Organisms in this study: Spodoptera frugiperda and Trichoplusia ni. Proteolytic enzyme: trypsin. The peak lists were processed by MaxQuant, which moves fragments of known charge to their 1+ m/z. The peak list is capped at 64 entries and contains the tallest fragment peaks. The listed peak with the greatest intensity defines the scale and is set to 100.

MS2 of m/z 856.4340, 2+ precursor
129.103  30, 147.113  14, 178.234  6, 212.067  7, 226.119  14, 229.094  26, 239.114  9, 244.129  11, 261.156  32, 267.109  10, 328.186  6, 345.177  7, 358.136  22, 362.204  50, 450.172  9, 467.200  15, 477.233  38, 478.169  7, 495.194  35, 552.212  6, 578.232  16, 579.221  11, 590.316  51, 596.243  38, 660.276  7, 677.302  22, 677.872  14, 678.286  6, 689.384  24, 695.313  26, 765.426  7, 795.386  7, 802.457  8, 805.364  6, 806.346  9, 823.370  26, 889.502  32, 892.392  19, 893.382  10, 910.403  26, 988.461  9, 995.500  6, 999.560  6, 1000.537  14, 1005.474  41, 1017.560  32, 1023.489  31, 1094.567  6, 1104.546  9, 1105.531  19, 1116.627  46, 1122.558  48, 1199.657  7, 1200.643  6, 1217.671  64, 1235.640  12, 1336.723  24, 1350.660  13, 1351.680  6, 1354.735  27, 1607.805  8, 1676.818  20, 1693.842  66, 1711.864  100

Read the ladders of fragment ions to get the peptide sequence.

Since the precursor at m/z 856.4340 has charge 2+, its neutral mass is 1710.853 Da.

y series from the C-terminal end, starting value H2O + H+ (19.018):
y1 147.113: +128.095 = K
y2 261.156: +114.043 = N
y3 362.204: +101.048 = T
y4 477.233: +115.029 = D
y5 590.316: +113.083 = L/I
y6 689.384: +99.068 = V
y8 889.502: +200.118 = a gap that could be L/I + S, or T + V
y9 1017.560: +128.058 = Q
y10 1116.627: +99.067 = V
y11 1217.671: +101.044 = T
y12 1354.735: +137.064 = H
The gap from the last y ion to the whole peptide (MH+) is 357.13, which corresponds to an open gap

Series: b; read from: N-terminus; start: a proton (1.007):
b2 229.094: +228.087 = a gap that could be M + P, or N + N
b3 358.136: +129.042 = E
b4 495.194: +137.058 = H
b5 596.243: +101.049 = T
b6 695.313: +99.070 = V
b7 823.370: +128.057 = Q
b8 910.403: +87.033 = S
b9 1023.489: +113.086 = L/I
b10 1122.558: +99.069 = V
b11 1235.640: +113.082 = L/I
b12 1350.660: +115.020 = D
Remainder from the last b ion to MH+ minus water: 343.19 = an open gap

Sequence with mass gaps: {228.087}EHTVQSLVLDTNK. L stands for leucine or isoleucine, which have the same mass.

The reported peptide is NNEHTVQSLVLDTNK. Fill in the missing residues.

- NN: calculated 228.086, observed 228.087
Peptide mass: 1710.854 Da (calculated).

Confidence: 99%
Peak labels: 147.11 [y1], 261.16 [y2], 362.20 [y3], 477.23 [y4], 590.32 [y5], 689.38 [y6], 889.50 [y8], 1017.56 [y9], 1116.63 [y10], 1217.67 [y11], 1354.74 [y12], 677.87 [y12²⁺], 229.09 [b2], 358.14 [b3], 495.19 [b4], 596.24 [b5], 695.31 [b6], 823.37 [b7], 910.40 [b8], 1023.49 [b9], 1122.56 [b10], 1235.64 [b11], 1350.66 [b12], 129.10 [y1-H2O], 244.13 [y2-NH3], 345.18 [y3-NH3], 1000.54 [y9-NH3], 1199.66 [y11-H2O], 1200.64 [y11-NH3], 1336.72 [y12-H2O], 212.07 [b2-NH3], 478.17 [b4-NH3], 578.23 [b5-H2O], 579.22 [b5-NH3], 677.30 [b6-H2O], 678.29 [b6-NH3], 805.36 [b7-H2O], 806.35 [b7-NH3], 892.39 [b8-H2O], 893.38 [b8-NH3], 1005.47 [b9-H2O], 1104.55 [b10-H2O], 1105.53 [b10-NH3], 467.20 [a4], 1094.57 [a10], 1711.86 [precursor], 239.11 [internal-HT], 267.11 [internal-EH], 328.19 [internal-VLD]